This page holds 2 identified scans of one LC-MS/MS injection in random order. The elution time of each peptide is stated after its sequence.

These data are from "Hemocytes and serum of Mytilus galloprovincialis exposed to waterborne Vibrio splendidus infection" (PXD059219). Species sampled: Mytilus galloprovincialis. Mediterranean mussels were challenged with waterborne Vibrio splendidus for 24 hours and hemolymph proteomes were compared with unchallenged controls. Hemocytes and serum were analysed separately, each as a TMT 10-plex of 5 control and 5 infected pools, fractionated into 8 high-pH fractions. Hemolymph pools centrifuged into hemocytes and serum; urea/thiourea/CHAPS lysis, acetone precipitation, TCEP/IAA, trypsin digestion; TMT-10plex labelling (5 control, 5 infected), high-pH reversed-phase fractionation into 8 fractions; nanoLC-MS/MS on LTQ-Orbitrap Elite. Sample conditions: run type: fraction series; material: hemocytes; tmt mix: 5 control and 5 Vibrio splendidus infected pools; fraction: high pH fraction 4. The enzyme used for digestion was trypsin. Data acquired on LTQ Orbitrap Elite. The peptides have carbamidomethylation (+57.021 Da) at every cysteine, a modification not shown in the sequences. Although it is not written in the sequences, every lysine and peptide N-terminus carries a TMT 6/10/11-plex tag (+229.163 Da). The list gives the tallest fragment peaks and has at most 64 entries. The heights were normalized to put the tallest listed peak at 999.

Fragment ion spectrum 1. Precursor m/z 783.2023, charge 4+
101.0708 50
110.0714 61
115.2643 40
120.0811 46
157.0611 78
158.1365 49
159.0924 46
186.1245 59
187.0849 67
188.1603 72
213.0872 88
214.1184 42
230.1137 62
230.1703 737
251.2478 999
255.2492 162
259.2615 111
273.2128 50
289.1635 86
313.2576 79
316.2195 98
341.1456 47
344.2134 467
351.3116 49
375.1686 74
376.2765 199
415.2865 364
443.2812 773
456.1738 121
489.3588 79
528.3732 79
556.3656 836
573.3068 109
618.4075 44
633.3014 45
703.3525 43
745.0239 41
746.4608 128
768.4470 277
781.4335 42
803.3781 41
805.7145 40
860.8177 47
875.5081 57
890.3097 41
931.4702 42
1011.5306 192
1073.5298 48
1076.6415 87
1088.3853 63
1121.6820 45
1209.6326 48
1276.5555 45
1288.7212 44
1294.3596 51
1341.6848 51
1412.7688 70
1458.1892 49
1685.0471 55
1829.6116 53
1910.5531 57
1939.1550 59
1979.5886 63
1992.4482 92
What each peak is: y1+ +K 376.2765; y2+ +L 489.3588; y3+ +E 618.4075; y4+ +Q 746.4608; y5+ +E 875.5081; b1+ +N 344.2134; b2+ +V 443.2812; b3+ +L 556.3656; b5+ +PD 768.4470; b7+ +QD 1011.5306; a1+ 316.2195; a2+ 415.2865; a3+ 528.3732; int PD 213.0872; int PDQ 341.1456; int PDQD 456.1738; imm(Q) 101.0708; cleaved tag 230.1703
Likeliest peptide: NVLPDQDTLDAEKKEQELK, very strong
Eluted at 114.0 min

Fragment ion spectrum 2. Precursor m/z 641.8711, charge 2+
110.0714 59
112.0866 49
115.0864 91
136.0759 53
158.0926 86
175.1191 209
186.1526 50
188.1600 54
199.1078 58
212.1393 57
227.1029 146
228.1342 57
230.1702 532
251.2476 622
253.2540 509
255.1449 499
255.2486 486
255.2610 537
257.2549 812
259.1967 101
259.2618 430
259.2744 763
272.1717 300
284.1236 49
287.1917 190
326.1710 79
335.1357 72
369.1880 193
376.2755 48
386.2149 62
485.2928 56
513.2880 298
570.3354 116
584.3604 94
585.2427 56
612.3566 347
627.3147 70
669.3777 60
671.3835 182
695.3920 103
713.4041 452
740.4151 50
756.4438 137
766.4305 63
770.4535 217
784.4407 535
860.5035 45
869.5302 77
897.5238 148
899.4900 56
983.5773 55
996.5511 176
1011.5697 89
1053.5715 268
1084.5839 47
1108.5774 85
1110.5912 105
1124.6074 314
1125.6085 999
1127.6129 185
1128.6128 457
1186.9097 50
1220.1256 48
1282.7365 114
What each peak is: y1+ +R 175.1191; y2+ +P 272.1717; y3+ +N 386.2149; y5+ +AL 570.3354; y6+ +T 671.3835; y7+ +V 770.4535; y8+ +E 899.4900; y9+ +P 996.5511; b1+ +G 287.1917; b3+ +PE 513.2880; b4+ +V 612.3566; b5+ +T 713.4041; b6+ +A 784.4407; b7+ +L 897.5238; b8+ +N 1011.5697; y1-NH3+ 158.0926; y2-NH3+ 255.1449; y3-NH3+ 369.1880; b5-H2O+ 695.3920; b6-H2O+ 766.4305; a1+ 259.1967; a3+ 485.2928; a4+ 584.3604; a6+ 756.4438; a7+ 869.5302; a8+ 983.5773; prec+ 1282.7365; int PEV 326.1710; imm(R-NH3) 112.0866; cleaved tag 230.1702
Likeliest peptide: GPEVTALNPR, very strong
Eluted at 78.3 min